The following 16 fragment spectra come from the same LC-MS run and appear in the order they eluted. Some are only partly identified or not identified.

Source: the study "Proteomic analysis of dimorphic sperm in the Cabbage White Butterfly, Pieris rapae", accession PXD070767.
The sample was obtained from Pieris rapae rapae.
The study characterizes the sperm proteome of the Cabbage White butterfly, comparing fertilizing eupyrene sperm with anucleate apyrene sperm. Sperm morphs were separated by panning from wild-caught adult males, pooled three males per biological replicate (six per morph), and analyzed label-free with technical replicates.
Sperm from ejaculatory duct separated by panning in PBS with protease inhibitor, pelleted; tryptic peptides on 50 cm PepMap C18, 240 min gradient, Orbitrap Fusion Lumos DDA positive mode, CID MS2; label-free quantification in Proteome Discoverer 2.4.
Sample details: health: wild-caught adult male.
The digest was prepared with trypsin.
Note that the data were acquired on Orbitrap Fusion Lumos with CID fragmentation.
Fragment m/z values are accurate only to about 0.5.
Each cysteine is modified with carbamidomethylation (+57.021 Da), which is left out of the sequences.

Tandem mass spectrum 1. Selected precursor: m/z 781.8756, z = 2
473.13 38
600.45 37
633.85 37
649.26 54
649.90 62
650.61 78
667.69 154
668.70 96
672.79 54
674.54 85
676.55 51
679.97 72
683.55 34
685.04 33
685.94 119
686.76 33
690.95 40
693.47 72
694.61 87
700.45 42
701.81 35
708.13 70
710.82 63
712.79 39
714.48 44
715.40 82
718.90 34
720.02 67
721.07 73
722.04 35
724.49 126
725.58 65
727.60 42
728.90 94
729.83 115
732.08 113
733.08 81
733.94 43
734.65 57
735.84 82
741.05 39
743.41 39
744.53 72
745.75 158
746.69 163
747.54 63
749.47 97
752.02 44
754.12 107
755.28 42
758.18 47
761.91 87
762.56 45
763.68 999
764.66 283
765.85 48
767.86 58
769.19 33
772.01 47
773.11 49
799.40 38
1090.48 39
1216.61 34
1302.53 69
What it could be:
1) NTMSATDIKQPDNK (confidence 0.90)
Chemical formula: C63H107N19O25S
Monoisotopic mass: 1561.7406 Da
Precursor error: -2.5 ppm
Interpreted peaks: [(473.13, "y4"), (674.54, "y12 2+"), (721.07, "b7"), (722.04, "b7 iso1"), (1090.48, "b10"), (1302.53, "b12")]

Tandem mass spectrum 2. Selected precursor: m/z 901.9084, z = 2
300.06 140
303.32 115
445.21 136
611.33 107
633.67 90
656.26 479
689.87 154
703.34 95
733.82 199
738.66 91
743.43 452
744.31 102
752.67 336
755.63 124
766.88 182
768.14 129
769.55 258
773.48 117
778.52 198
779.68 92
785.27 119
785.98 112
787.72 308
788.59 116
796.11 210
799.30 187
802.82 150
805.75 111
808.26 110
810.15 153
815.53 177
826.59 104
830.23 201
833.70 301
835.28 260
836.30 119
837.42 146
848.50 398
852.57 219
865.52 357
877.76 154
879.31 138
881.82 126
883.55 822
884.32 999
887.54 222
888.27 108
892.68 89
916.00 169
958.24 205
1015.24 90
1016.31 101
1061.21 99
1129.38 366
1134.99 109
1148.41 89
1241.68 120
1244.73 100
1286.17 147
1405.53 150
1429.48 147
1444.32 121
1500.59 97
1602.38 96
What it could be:
1) EAVVEDDSAGSSPNAAAGR (confidence 0.99)
Chemical formula: C71H115N23O32
Monoisotopic mass: 1801.8078 Da
Precursor error: -3.1 ppm
Interpreted peaks: [(300.06, "b3"), (445.21, "y5"), (656.26, "y7"), (743.43, "y8"), (744.31, "y8 iso1"), (752.67, "y16 2+"), (830.23, "y9"), (837.42, "y18 2+"), (887.54, "y10"), (892.68, "p-H2O 2+"), (958.24, "y11"), (1129.38, "b12-H2O"), (1429.48, "b15"), (1500.59, "b16"), (1602.38, "y17")]

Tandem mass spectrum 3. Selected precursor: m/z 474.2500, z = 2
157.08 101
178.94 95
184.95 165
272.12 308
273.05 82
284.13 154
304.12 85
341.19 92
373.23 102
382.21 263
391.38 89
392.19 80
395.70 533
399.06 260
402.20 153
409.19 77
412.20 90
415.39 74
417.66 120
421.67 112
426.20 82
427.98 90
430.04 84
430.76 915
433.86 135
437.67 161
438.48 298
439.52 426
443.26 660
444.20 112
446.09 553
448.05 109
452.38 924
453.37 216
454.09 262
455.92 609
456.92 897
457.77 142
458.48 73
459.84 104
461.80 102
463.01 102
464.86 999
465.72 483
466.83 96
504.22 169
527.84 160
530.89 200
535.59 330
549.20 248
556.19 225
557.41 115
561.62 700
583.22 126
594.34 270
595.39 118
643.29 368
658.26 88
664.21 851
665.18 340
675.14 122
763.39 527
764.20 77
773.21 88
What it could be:
1) SPVDFNLR (confidence 0.99)
Chemical formula: C42H66N12O13
Monoisotopic mass: 946.4872 Da
Precursor error: -1.9 ppm
Interpreted peaks: [(157.08, "a2 or y1-H2O"), (184.95, "b2"), (284.13, "b3"), (399.06, "b4"), (402.20, "y3"), (430.76, "y7 2+"), (464.86, "p-H2O 2+"), (549.20, "y4"), (664.21, "y5"), (665.18, "y5 iso1"), (763.39, "y6"), (764.20, "y6 iso1"), (773.21, "b7")]

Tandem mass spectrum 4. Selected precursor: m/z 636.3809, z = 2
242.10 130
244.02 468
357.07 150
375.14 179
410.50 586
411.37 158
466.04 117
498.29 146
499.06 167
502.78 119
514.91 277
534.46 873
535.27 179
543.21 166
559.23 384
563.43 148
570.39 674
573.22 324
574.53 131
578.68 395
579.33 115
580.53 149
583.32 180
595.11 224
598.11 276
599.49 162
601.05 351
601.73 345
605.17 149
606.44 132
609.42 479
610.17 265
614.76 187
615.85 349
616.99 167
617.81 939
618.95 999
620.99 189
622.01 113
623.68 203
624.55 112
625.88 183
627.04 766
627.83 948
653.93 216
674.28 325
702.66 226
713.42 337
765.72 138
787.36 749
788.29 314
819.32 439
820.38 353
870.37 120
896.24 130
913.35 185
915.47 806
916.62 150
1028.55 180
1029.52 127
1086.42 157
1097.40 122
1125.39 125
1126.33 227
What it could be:
1) DQIKIDSIVLK (confidence 0.99)
Chemical formula: C57H102N14O18
Monoisotopic mass: 1270.7497 Da
Precursor error: -1.9 ppm
Interpreted peaks: [(242.10, "y2-H2O"), (244.02, "b2"), (357.07, "b3"), (514.91, "y9 2+"), (559.23, "y5"), (578.68, "y10 2+"), (598.11, "b5"), (627.04, "p-H2O 2+"), (674.28, "y6"), (787.36, "y7"), (788.29, "y7 iso1"), (913.35, "b8"), (915.47, "y8"), (916.62, "y8 iso1"), (1028.55, "y9"), (1029.52, "y9 iso1")]

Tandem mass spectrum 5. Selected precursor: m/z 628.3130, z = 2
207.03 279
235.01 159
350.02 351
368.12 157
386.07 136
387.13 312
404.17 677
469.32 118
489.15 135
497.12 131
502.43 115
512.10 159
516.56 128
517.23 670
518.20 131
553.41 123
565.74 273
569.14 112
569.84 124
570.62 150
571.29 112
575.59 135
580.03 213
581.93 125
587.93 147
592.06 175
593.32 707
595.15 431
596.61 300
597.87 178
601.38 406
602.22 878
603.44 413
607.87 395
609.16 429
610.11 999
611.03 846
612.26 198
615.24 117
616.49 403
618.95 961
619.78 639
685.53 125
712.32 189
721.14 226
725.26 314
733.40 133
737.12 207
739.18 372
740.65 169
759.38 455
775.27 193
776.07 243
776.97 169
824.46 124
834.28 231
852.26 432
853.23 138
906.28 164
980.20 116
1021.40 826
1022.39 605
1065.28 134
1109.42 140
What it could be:
1) SFDFELLQEK (confidence 0.50)
2) SFDFEILQEK (confidence 0.50)
The I/L forms fit the peaks equally well.
Interpreted peaks (first sequence): [(207.03, "a2"), (235.01, "b2"), (350.02, "b3"), (386.07, "y3-H2O"), (404.17, "y3"), (497.12, "b4"), (517.23, "y4"), (518.20, "y4 iso1"), (618.95, "p-H2O 2+"), (721.14, "b6-H2O"), (739.18, "b6"), (759.38, "y6"), (834.28, "b7-H2O"), (852.26, "b7"), (853.23, "b7 iso1"), (906.28, "y7"), (980.20, "b8"), (1021.40, "y8"), (1022.39, "y8 iso1"), (1109.42, "b9")]

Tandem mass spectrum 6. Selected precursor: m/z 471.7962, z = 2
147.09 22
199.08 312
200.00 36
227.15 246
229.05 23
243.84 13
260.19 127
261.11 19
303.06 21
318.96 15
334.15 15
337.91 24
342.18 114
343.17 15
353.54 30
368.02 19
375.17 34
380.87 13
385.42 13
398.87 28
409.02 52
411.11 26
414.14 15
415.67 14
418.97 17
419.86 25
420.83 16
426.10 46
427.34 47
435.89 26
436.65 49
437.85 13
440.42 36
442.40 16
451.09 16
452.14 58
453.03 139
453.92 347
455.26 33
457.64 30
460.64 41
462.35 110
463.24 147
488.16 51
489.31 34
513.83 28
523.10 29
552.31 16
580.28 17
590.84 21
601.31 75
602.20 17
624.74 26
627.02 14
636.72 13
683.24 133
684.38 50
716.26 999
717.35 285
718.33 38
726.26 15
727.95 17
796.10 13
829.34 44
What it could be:
1) LIDLLDIK (confidence 0.99)
Chemical formula: C44H79N9O13
Monoisotopic mass: 941.5797 Da
Precursor error: -2.0 ppm
Interpreted peaks: [(147.09, "y1"), (199.08, "a2"), (227.15, "b2"), (260.19, "y2"), (342.18, "b3"), (375.17, "y3"), (455.26, "b4"), (462.35, "p-H2O 2+"), (488.16, "y4"), (601.31, "y5"), (602.20, "y5 iso1"), (683.24, "b6"), (684.38, "b6 iso1"), (716.26, "y6"), (717.35, "y6 iso1"), (829.34, "y7")]

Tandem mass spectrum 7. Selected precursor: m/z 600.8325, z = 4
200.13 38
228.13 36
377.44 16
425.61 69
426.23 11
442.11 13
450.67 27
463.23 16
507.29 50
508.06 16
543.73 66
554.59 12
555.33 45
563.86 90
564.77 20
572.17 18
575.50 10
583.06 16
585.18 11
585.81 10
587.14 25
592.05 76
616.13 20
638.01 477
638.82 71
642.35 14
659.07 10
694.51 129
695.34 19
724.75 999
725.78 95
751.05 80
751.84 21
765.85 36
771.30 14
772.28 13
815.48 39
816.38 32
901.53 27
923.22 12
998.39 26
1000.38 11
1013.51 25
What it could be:
1) KVDVLSEELLPYIIAEQERR (confidence 0.99)
Chemical formula: C107H178N28O34
Monoisotopic mass: 2399.3060 Da
Precursor error: -2.1 ppm
Interpreted peaks: [(200.13, "a2"), (228.13, "b2"), (425.61, "y10 3+"), (450.67, "b8 2+"), (507.29, "b9 2+"), (555.33, "b5"), (563.86, "b10 2+"), (587.14, "y14 3+"), (616.13, "y15 3+"), (638.01, "y10 2+"), (694.51, "y11 2+"), (815.48, "y13 2+"), (901.53, "y7"), (1013.51, "b9")]

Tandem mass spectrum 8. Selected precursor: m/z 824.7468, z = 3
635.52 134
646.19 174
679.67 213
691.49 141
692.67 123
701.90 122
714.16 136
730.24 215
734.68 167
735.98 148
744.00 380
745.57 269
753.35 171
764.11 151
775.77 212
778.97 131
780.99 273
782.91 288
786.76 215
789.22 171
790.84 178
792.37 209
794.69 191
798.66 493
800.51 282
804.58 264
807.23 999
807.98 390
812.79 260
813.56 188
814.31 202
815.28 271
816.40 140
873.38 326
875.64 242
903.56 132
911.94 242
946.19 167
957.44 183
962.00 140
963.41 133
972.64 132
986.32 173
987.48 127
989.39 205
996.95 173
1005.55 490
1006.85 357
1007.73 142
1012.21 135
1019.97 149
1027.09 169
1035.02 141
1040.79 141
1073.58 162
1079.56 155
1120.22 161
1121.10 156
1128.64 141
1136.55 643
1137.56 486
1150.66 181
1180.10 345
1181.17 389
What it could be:
1) ISDFSTAYEHTAYINLLEGISK (confidence 0.99)
Chemical formula: C112H170N26O37
Monoisotopic mass: 2471.2220 Da
Precursor error: -1.4 ppm
Interpreted peaks: [(646.19, "y6"), (730.24, "y13 2+"), (744.00, "b13 2+"), (794.69, "y14 2+"), (800.51, "b14 2+"), (873.38, "y8"), (1005.55, "y18 2+"), (1035.02, "b18 2+"), (1120.22, "b20 2+"), (1136.55, "y20 2+"), (1180.10, "y21 2+")]

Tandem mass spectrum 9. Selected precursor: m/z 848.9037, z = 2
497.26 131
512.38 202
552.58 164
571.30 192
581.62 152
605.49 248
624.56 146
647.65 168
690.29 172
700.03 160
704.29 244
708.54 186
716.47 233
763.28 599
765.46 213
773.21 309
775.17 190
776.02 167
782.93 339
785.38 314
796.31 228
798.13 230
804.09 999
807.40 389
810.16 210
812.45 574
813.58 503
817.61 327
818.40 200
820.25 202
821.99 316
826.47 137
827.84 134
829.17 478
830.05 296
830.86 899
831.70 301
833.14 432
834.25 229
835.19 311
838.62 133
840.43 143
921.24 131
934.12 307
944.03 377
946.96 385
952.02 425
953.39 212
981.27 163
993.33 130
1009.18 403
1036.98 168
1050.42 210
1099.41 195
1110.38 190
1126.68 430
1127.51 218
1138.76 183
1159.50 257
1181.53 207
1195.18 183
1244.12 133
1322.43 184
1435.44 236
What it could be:
1) CLEIAEFAMEQISR (confidence 0.90)
Chemical formula: C72H117N19O24S2
Monoisotopic mass: 1695.7960 Da
Precursor error: -1.9 ppm
Interpreted peaks: [(716.47, "b6"), (763.28, "y6"), (981.27, "y8"), (1110.38, "y9"), (1181.53, "y10"), (1322.43, "b11")]

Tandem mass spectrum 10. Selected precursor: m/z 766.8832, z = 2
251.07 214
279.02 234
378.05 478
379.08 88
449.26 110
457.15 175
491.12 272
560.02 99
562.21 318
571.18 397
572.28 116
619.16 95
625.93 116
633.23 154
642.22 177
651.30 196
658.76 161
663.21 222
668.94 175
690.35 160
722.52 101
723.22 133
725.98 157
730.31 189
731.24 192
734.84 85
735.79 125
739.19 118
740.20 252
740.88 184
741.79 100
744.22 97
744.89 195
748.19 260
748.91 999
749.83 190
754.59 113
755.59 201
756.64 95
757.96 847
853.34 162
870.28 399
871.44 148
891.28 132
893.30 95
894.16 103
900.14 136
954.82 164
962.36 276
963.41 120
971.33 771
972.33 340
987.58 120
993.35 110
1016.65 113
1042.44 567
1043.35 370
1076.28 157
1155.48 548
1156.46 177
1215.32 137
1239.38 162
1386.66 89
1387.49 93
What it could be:
1) DYVLATDLANYFK (confidence 0.99)
Chemical formula: C72H105N15O22
Monoisotopic mass: 1531.7559 Da
Precursor error: -2.6 ppm
Interpreted peaks: [(251.07, "a2"), (279.02, "b2"), (378.05, "b3"), (379.08, "b3 iso1"), (457.15, "y3"), (491.12, "b4"), (562.21, "b5"), (571.18, "y4"), (572.28, "y4 iso1"), (642.22, "y5"), (663.21, "b6"), (757.96, "p-H2O 2+"), (853.34, "y7-NH3"), (870.28, "y7"), (871.44, "y7 iso1"), (891.28, "b8"), (962.36, "b9"), (963.41, "b9 iso1"), (971.33, "y8"), (972.33, "y8 iso1"), (1042.44, "y9"), (1043.35, "y9 iso1"), (1076.28, "b10"), (1155.48, "y10"), (1156.46, "y10 iso1"), (1239.38, "b11"), (1386.66, "b12"), (1387.49, "b12 iso1")]

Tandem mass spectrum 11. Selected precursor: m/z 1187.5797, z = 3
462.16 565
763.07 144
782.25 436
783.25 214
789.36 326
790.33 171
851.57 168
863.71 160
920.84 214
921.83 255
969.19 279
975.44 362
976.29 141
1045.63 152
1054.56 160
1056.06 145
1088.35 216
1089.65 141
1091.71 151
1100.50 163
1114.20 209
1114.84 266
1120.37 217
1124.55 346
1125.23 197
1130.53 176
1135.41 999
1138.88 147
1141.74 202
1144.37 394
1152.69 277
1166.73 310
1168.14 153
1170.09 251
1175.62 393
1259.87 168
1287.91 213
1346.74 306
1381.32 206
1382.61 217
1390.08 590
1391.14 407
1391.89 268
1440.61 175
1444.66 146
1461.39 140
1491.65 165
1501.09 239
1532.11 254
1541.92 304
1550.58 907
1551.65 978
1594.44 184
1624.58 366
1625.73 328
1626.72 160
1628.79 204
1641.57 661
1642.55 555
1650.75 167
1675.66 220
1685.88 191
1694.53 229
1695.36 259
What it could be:
1) SPVSAIQVSPNNMEAVSAGTDGSCIIWDLVSLSR (confidence 0.60)
2) none of these (confidence 0.40)
Interpreted peaks: [(462.16, "y4"), (782.25, "b8"), (783.25, "b8 iso1"), (789.36, "y7"), (790.33, "y7 iso1"), (920.84, "b19 2+"), (969.19, "y18 2+"), (975.44, "y8"), (976.29, "y8 iso1"), (1100.50, "b23 2+"), (1346.74, "y25 2+"), (1390.08, "y26 2+"), (1444.66, "b28 2+"), (1491.65, "b29-H2O 2+"), (1501.09, "b29 2+"), (1550.58, "b30 2+"), (1624.58, "b16"), (1625.73, "b16 iso1"), (1650.75, "b32 2+")]

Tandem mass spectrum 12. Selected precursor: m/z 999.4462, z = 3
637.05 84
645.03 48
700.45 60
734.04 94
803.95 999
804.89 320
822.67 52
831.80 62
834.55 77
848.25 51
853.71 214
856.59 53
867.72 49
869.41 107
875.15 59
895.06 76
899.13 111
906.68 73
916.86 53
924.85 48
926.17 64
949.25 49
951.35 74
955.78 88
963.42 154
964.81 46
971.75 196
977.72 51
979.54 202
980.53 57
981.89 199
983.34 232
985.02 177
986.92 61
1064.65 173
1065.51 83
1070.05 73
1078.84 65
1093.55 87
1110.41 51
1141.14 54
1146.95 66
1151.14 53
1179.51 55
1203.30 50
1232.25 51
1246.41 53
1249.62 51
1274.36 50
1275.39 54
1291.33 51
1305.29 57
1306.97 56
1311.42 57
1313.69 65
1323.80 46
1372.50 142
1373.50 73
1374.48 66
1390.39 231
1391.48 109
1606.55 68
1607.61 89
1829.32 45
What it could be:
1) EDNFSYIGTTYVPWDQMFYTYLDK (confidence 0.90)
Chemical formula: C141H190N28O43S
Monoisotopic mass: 2995.3262 Da
Precursor error: -3.2 ppm
Interpreted peaks: [(803.95, "y12 2+"), (853.71, "y13 2+"), (869.41, "b7"), (895.06, "b15 2+"), (1064.65, "y17 2+"), (1110.41, "b10-H2O"), (1179.51, "b19 2+"), (1246.41, "y20 2+"), (1372.50, "b12-H2O"), (1373.50, "b12-H2O iso1"), (1390.39, "b12"), (1391.48, "b12 iso1")]

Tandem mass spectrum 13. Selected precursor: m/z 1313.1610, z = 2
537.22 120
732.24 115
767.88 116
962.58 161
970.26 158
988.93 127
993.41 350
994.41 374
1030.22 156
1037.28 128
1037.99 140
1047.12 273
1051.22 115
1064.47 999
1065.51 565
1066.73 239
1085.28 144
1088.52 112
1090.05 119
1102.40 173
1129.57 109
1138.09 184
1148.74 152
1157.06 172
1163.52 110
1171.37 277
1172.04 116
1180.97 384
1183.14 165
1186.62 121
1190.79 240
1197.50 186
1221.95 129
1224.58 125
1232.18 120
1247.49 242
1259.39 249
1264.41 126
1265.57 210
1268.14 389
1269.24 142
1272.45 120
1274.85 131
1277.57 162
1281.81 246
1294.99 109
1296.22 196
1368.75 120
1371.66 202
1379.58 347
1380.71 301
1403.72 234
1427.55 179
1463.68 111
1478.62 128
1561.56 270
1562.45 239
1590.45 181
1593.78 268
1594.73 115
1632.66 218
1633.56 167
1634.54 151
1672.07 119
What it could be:
1) AIFGEVDWNDVDTVAPVFISFVGK (confidence 0.90)
Chemical formula: C124H181N27O36
Monoisotopic mass: 2624.3163 Da
Precursor error: -3.4 ppm
Interpreted peaks: [(537.22, "y5"), (732.24, "b7"), (993.41, "y9"), (1064.47, "y10"), (1065.51, "y10 iso1"), (1163.52, "y11"), (1277.57, "y23 2+"), (1379.58, "y13"), (1380.71, "y13 iso1"), (1478.62, "y14"), (1561.56, "b14"), (1562.45, "b14 iso1"), (1593.78, "y15"), (1594.73, "y15 iso1"), (1632.66, "b15"), (1633.56, "b15 iso1")]

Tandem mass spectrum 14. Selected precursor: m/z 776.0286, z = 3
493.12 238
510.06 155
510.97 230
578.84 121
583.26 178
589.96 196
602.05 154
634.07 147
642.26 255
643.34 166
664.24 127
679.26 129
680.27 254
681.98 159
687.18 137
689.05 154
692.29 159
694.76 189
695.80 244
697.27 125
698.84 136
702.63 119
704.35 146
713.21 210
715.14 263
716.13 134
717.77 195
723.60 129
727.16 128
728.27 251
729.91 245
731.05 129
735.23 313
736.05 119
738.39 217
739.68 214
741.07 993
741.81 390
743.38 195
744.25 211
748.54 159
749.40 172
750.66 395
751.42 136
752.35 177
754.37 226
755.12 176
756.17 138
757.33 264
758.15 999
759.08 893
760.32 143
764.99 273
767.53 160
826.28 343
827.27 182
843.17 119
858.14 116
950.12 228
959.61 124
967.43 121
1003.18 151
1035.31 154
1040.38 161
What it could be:
1) AWNDDILDETLDVGWNFFR (confidence 0.90)
Chemical formula: C107H148N26O33
Monoisotopic mass: 2325.0702 Da
Precursor error: -2.7 ppm
Interpreted peaks: [(583.26, "y4"), (692.29, "y11 2+ or b12-H2O 2+"), (741.81, "b13-H2O 2+"), (750.66, "b13 2+"), (826.28, "y6"), (827.27, "y6 iso1"), (1003.18, "b17 2+"), (1035.31, "y17 2+"), (1040.38, "y8")]

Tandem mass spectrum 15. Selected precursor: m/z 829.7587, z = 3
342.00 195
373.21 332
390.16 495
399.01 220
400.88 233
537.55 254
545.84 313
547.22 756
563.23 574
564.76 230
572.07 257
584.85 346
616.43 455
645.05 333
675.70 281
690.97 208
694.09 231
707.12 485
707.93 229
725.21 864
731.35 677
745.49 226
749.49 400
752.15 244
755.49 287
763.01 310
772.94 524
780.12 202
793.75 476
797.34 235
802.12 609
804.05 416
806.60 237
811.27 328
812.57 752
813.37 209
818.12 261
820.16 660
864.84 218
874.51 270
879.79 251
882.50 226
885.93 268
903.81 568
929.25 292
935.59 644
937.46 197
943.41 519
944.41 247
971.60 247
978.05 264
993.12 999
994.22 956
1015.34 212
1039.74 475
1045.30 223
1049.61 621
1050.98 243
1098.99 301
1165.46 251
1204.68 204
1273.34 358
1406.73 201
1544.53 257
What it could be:
1) MESIMDLPSNLALEIVDILQDK (confidence 0.90)
Chemical formula: C108H183N25O37S2
Monoisotopic mass: 2486.2648 Da
Precursor error: -4.2 ppm
Interpreted peaks: [(390.16, "y3"), (616.43, "y5 or b11 2+"), (707.12, "b6"), (707.93, "b6 iso1"), (731.35, "y6"), (772.94, "b14 2+"), (820.16, "b7"), (943.41, "y8"), (944.41, "y8 iso1"), (993.12, "b18 2+"), (1049.61, "b19 2+"), (1544.53, "b14")]

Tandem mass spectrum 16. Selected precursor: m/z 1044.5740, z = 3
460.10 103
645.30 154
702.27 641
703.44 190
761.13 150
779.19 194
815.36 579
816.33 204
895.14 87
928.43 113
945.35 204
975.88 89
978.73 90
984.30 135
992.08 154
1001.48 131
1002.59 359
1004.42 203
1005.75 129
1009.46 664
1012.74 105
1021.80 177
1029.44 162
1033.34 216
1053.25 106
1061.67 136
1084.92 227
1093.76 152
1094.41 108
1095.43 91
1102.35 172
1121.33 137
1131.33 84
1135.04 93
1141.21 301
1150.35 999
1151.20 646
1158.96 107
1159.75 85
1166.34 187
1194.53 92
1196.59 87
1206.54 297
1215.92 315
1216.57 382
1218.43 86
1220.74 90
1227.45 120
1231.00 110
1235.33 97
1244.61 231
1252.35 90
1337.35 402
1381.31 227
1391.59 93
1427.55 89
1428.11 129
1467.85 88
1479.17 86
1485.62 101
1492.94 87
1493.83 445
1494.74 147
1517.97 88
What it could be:
1) IGIDLVVDEVEHALQQEITTILGGQSLLK (confidence 0.90)
Chemical formula: C139H235N35O46
Monoisotopic mass: 3130.7125 Da
Precursor error: -3.9 ppm
Interpreted peaks: [(460.10, "y4"), (645.30, "y6"), (702.27, "y7"), (703.44, "y7 iso1"), (815.36, "y8"), (928.43, "y9"), (945.35, "b17 2+"), (975.88, "y18 2+"), (1001.48, "b18 2+"), (1029.44, "y10"), (1102.35, "b20 2+"), (1158.96, "b21 2+"), (1215.92, "b22 2+"), (1244.61, "b23 2+")]